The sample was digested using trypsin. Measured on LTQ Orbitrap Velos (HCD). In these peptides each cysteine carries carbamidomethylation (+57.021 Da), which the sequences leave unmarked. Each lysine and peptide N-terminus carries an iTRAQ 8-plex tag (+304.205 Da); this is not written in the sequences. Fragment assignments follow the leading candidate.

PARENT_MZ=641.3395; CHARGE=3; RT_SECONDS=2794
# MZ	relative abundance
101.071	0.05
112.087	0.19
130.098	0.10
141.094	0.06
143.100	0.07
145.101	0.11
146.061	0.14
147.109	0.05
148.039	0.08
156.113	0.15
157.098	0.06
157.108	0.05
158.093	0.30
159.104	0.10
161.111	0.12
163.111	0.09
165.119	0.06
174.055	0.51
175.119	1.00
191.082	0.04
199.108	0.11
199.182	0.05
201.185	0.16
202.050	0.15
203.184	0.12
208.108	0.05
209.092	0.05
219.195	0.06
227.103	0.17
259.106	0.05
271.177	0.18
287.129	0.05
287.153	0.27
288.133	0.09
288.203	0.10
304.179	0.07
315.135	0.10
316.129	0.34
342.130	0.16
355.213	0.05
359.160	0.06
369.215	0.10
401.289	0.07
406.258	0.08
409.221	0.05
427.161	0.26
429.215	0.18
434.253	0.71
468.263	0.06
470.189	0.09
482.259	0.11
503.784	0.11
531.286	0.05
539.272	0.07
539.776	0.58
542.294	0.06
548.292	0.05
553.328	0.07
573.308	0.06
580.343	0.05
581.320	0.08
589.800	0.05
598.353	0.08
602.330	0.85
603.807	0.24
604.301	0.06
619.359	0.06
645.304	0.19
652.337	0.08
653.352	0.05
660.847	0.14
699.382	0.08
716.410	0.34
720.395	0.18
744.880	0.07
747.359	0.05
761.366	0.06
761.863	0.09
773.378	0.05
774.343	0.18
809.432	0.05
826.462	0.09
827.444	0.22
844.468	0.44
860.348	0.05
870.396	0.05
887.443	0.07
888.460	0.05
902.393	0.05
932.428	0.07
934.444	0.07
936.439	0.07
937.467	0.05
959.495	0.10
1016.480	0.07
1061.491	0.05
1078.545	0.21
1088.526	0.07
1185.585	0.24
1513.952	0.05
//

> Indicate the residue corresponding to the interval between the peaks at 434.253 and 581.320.
The step is 147.067; phenylalanine (F) has residue mass 147.068 and matches it.

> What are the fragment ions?
175.119  y1
288.203  y2
401.289  y3
619.359  y4
716.410  y5
844.468  y6
959.495  y7
1088.526  y8
1185.585  y9
744.880  y11^2+
434.253  b1
581.320  b2
369.215  b3^2+
482.259  b5^2+
1078.545  b6
539.776  b6^2+
603.807  b7^2+
652.337  b8^2+
761.366  b9^2+
157.108  y1-18
158.093  y1-17
271.177  y2-17
602.330  y4-17
699.382  y5-17
827.444  y6-17
720.395  b3-17
409.221  b4-17^2+
406.258  a1
553.328  a2
199.108  PE-28 internal
209.092  PE-18 internal
227.103  PE internal
288.133  PW[Dioxidation]-28 internal
304.179  FR internal
316.129  PW[Dioxidation] internal
342.130  PED internal
429.215  PW[Dioxidation]L internal
470.189  PEDQ internal
542.294  PW[Dioxidation]LL internal
101.071  Q immonium
112.087  R-17 immonium
604.301  b7^2+ iso1
761.863  b9^2+ iso1

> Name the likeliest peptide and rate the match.
EFRPEDQPW[Dioxidation]LLR
Assignment confidence: 0.90
Other contenders: none

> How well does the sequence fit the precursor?
Compared with the calculated m/z (641.3406), the error amounts to -1.8 ppm.

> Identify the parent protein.
General transcription factor IIF subunit 1 (Gtf2f1, Q6AY96, Rattus norvegicus), residues 90 to 101.

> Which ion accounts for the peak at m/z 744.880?
It is y11^2+ at m/z 744.880: the last 11 residues (FRPEDQPWLLR), charge 2+.